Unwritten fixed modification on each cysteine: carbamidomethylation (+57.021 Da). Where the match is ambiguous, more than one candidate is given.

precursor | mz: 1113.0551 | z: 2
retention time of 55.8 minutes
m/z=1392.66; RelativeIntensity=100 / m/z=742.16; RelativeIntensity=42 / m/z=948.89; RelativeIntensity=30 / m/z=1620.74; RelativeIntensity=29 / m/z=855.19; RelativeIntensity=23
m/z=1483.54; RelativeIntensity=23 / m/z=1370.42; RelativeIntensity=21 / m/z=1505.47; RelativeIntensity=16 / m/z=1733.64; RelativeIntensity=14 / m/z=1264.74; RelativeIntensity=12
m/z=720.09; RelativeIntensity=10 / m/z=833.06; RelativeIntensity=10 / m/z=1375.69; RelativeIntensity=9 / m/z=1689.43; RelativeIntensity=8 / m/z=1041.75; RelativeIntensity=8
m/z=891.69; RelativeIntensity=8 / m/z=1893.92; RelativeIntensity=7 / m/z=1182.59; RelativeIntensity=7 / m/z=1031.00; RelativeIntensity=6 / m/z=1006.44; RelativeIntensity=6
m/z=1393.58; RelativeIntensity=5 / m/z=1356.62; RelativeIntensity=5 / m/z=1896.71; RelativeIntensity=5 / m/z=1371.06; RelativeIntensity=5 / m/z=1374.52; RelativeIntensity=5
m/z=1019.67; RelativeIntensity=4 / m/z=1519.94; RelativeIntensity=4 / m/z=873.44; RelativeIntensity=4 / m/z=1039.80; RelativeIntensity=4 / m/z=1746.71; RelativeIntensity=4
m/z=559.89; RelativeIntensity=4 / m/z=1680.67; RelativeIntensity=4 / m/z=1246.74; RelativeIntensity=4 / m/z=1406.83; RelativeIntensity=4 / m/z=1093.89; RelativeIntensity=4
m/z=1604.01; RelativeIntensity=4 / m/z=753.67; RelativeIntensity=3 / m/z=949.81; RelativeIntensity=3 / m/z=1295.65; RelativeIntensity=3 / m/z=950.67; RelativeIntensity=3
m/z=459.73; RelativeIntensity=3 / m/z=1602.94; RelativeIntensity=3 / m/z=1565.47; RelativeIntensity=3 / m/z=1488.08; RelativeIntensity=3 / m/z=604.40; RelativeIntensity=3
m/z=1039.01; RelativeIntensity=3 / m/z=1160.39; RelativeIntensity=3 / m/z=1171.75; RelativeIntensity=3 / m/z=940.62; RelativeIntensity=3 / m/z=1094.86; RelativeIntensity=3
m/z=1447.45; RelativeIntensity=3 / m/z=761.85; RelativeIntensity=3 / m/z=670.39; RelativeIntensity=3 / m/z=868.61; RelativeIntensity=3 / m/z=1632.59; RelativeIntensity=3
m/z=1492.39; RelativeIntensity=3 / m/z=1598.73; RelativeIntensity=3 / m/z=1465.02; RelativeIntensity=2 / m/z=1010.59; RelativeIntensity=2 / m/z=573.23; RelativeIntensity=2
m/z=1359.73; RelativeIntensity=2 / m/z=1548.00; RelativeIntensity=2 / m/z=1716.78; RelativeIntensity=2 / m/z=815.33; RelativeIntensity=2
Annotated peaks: nothing assigned
Interpretation: no peptide assigned
Measured neutral mass: 2224.096 Da

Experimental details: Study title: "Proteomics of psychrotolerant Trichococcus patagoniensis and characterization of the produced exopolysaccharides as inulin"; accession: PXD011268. Species: Trichococcus patagoniensis. The sample: strain: DSM 18806T; material: cells; treatment: growth at 0 °C; extract: French press lysate, in-gel tryptic digest; fraction: gel slice b. Proteins were cut into peptides with trypsin. These are CID spectra acquired on LTQ Orbitrap. Expect fragment mass errors of up to 0.5 m/z.